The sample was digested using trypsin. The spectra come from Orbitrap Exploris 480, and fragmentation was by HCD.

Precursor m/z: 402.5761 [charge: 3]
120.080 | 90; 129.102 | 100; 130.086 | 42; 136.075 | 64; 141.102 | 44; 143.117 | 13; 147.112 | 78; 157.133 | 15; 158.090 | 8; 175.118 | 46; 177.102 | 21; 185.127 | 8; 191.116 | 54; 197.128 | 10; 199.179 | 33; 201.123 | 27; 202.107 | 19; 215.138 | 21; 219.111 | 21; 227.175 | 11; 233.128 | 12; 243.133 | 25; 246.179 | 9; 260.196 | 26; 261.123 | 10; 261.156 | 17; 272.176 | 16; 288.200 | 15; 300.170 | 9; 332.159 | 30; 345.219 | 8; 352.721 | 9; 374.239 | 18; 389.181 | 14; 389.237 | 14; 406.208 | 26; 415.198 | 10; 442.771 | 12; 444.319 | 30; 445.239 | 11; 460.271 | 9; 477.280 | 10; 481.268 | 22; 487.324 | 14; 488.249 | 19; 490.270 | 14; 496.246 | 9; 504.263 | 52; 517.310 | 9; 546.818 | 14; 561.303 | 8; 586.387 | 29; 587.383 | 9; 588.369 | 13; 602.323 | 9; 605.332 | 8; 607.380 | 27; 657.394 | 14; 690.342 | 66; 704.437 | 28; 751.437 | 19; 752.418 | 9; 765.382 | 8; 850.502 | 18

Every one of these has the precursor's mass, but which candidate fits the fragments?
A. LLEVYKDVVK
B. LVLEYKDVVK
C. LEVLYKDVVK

A, sequence LLEVYKDVVK. Number of matched b and y ions: 9 for A, 6 for B and 7 for C.

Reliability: secure
Peaks accounted for: 147.112: y1, 246.179: y2, 460.271: y4, 588.369: y5, 751.437: y6, 850.502: y7, 490.270: y8^2, 546.818: y9^2, 227.175: b2, 129.102: y1-H2O, 130.086: y1-NH3, 481.268: y8-H2O^2, 199.179: a2, 136.075: Imm-Y